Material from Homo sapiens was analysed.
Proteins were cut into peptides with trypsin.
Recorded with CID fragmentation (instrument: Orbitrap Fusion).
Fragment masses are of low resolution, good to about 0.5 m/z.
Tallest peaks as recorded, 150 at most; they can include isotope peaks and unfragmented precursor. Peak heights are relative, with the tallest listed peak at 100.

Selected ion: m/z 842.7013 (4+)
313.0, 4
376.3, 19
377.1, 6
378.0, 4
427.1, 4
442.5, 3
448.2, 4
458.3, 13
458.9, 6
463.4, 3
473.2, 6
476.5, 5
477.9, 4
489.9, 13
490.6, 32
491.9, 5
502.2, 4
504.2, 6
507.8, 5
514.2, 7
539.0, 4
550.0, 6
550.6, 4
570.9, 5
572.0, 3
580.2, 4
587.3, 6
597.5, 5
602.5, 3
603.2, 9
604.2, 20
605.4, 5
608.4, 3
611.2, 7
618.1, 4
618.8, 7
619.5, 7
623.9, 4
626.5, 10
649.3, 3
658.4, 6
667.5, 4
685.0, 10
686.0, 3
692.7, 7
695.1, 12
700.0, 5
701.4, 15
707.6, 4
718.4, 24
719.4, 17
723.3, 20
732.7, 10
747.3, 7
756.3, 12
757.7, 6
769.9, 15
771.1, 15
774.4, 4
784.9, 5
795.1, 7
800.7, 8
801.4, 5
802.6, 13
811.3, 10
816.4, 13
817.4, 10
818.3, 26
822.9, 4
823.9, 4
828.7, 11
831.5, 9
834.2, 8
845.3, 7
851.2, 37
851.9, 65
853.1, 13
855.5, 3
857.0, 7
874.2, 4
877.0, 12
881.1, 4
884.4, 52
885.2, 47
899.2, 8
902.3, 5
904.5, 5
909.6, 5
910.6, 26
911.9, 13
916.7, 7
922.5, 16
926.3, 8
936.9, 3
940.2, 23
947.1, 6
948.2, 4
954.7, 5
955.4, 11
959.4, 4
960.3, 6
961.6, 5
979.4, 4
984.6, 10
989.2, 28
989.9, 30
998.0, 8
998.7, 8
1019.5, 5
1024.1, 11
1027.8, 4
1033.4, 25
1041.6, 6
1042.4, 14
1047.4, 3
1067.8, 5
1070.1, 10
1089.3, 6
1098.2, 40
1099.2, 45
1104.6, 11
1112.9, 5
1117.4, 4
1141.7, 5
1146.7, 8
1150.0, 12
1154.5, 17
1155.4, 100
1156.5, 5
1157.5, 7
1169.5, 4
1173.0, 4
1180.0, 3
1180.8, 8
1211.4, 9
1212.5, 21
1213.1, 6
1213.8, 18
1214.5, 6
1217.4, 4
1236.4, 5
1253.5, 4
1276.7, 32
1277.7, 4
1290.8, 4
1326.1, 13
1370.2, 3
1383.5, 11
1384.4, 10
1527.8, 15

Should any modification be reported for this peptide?
Yes, a TMT 6/10/11-plex tag on the N-terminus and a TMT 6/10/11-plex tag on K25.

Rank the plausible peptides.
[+229.1629]-VLESINVQMDENTLHEILNEVDLNK[+229.1629] (confidence 99%)

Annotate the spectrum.
376.3 y1+ +K[+229.1629]
490.6 y2+ +N
603.2 y3+ +L
718.4 y4+ +D
884.4 y13++
828.7 y19+++
658.4 b4+
984.6 b7+ +INV
851.9 b13++
1098.2 b17++
1154.5 b18++ +L
1326.1 b21++ +NEV
1383.5 b22++ +D
701.4 y4-NH3+
377.1 y1+ M+1

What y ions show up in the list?
y1, y2, y3, y4, y13 and y19.

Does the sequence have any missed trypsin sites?
There are none.

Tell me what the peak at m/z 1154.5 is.
m/z: 1154.5 | Ion: b18++ | Description: the first 18 residues (VLESINVQMDENTLHEIL), charge 2+